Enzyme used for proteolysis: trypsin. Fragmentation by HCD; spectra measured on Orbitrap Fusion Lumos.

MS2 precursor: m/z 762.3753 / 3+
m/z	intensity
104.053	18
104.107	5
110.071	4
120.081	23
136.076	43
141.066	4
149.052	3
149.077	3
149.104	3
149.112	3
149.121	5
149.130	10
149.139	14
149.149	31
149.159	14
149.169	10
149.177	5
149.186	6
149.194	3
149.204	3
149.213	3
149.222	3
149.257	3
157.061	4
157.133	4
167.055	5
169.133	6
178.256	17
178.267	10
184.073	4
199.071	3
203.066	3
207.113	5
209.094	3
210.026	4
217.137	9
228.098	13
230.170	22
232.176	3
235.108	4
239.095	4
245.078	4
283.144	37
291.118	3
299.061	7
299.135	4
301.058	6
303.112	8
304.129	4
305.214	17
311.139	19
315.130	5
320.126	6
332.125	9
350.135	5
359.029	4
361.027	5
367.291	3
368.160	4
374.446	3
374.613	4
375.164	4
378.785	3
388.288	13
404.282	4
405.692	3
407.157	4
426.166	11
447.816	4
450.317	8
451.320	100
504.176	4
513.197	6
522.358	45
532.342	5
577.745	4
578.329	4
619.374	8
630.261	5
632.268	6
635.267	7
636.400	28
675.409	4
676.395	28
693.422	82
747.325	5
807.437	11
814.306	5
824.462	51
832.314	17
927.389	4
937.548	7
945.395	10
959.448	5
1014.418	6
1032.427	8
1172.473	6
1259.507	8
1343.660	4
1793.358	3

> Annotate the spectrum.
{"451.320": "y1", "522.358": "y2", "636.400": "y3", "693.422": "y4", "824.462": "y5", "937.548": "y6", "311.139": "b2", "426.166": "b3", "513.197": "b4", "832.314": "b7", "945.395": "b8", "1032.427": "b9", "619.374": "y3-NH3", "675.409": "y4-H2O", "676.395": "y4-NH3", "807.437": "y5-NH3", "814.306": "b7-H2O", "927.389": "b8-H2O", "1014.418": "b9-H2O", "283.144": "a2", "203.066": "internal DS", "207.113": "internal SF-CO", "235.108": "internal SF", "303.112": "internal MGN", "320.126": "internal FGD", "332.125": "internal FDS-H2O", "350.135": "internal FDS", "407.157": "internal DSFG", "104.053": "imm M", "120.081": "imm F", "136.076": "imm Y", "305.214": "whole tag"}

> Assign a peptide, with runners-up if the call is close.
YFDSFGDLSSASAIMGNAK[TMTpro] - 99%

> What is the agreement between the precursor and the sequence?
Taking 762.3742 as the calculated m/z, the error equals +1.5 ppm.

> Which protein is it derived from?
Hemoglobin subunit beta-1 (Hbb-b1, P02088), residues 42 to 60; the same sequence is also encoded elsewhere (other genes: 3).

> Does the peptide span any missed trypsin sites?
Missed cleavages: none.

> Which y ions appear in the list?
y1, y2, y3, y4, y5 and y6.